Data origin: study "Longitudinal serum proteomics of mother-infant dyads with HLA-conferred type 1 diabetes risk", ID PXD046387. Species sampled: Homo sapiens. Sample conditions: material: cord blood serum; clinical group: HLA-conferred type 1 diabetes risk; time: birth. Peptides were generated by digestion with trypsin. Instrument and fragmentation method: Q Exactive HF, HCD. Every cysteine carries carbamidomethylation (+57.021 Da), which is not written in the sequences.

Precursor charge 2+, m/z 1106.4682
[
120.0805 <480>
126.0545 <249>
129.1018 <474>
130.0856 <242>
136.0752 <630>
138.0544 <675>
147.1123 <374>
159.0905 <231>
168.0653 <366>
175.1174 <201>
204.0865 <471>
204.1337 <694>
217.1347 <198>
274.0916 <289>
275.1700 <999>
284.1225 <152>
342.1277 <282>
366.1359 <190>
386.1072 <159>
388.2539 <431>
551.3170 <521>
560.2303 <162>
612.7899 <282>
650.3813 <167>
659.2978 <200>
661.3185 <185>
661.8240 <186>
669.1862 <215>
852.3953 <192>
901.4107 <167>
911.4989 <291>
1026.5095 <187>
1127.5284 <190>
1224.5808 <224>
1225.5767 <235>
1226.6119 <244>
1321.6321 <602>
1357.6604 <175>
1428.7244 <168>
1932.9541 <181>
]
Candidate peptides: {"IMNGEADAMSLDGGFVYIAGK + an iron(III) ion in place of three protons (+52.911 Da) (site open)": 0.90}
From protein: Serotransferrin (TF, P02787)
Position in protein: 400-420
Precursor neutral mass: 2210.922 Da
Peak labels: y1 = 147.1123, y2 = 204.1337, y3 = 275.1700, y4 = 388.2539, y5 = 551.3170, y6 = 650.3813, y9 = 911.4989, y10 = 1026.5095, y13 = 1357.6604, y14 = 1428.7244, b6 = 669.1862, y1-H2O = 129.1018, y1-NH3 = 130.0856, a2 = 217.1347, imm. F = 120.0805, imm. Y = 136.0752